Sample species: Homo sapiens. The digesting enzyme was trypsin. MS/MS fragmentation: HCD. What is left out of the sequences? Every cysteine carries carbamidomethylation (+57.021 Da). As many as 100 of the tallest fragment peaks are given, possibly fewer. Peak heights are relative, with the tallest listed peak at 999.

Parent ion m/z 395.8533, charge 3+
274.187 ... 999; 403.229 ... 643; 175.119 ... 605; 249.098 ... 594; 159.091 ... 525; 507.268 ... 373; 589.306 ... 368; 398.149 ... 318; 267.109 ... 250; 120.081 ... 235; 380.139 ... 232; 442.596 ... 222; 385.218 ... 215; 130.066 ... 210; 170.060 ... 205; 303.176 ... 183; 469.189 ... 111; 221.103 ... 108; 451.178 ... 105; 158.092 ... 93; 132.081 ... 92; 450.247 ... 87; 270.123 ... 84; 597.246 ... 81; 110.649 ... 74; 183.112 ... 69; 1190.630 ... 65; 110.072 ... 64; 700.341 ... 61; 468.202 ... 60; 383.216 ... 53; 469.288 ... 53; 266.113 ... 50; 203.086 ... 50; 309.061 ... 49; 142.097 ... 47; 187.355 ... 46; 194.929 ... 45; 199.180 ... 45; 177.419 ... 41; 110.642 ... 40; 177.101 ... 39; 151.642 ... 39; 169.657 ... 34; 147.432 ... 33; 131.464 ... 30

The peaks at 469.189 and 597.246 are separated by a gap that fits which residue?
The observed gap, 128.057, agrees with the residue mass of glutamine (Q), 128.059.

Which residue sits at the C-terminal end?
R (arginine).

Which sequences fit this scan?
EHMAQWEVR
Probability correct: 99%

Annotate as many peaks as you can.
mz,ion
110.072,imm. H
158.092,y1-17
159.091,imm. W
175.119,y1
203.086,int. MA
249.098,b2-18
267.109,b2
274.187,y2
380.139,b3-18
385.218,y3-18
398.149,b3
403.229,y3
451.178,b4-18
468.202,int. HMAQ
469.189,b4
589.306,y4
597.246,b5
700.341,y5-17

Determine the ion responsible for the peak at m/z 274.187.
It is y2 at m/z 274.187: the last 2 residues (VR), charge 1+.

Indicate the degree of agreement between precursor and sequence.
Error in ppm: -1.4 (calculated m/z 395.8538).

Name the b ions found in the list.
b2, b3, b4 and b5.